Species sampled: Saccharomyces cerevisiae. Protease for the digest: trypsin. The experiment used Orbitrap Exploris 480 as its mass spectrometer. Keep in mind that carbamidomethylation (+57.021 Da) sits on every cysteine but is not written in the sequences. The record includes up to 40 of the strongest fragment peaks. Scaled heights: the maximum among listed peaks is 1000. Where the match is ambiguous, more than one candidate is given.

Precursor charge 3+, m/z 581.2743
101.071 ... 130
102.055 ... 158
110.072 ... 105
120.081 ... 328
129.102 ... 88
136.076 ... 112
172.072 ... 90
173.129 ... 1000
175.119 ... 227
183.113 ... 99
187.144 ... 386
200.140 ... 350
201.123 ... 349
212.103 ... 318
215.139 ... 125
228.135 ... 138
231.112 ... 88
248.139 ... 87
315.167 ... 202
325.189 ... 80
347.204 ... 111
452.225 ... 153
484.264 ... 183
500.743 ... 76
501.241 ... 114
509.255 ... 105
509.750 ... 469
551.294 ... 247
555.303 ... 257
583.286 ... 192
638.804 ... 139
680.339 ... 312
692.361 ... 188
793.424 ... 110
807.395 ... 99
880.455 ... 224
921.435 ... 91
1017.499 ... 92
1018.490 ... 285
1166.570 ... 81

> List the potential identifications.
TLGEMNSESLEVNYR
Est. probability: 0.99

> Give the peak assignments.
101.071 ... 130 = ?
102.055 ... 158 = Imm-E
110.072 ... 105 = ?
120.081 ... 328 = ?
129.102 ... 88 = ?
136.076 ... 112 = Imm-Y
172.072 ... 90 = ?
173.129 ... 1000 = ?
175.119 ... 227 = y(1)
183.113 ... 99 = ?
187.144 ... 386 = a(2)
200.140 ... 350 = ?
201.123 ... 349 = ?
212.103 ... 318 = ?
215.139 ... 125 = b(2)
228.135 ... 138 = ?
231.112 ... 88 = ?
248.139 ... 87 = ?
315.167 ... 202 = ?
325.189 ... 80 = ?
347.204 ... 111 = ?
452.225 ... 153 = y(3)
484.264 ... 183 = ?
500.743 ... 76 = ?
501.241 ... 114 = ?
509.255 ... 105 = ?
509.750 ... 469 = ?
551.294 ... 247 = y(4)
555.303 ... 257 = ?
583.286 ... 192 = ?
638.804 ... 139 = ?
680.339 ... 312 = y(5)
692.361 ... 188 = ?
793.424 ... 110 = y(6)
807.395 ... 99 = ?
880.455 ... 224 = y(7)
921.435 ... 91 = ?
1017.499 ... 92 = ?
1018.490 ... 285 = ?
1166.570 ... 81 = ?

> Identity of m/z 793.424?
m/z 793.424 represents y(6), namely the last 6 residues (LEVNYR), charge 1+.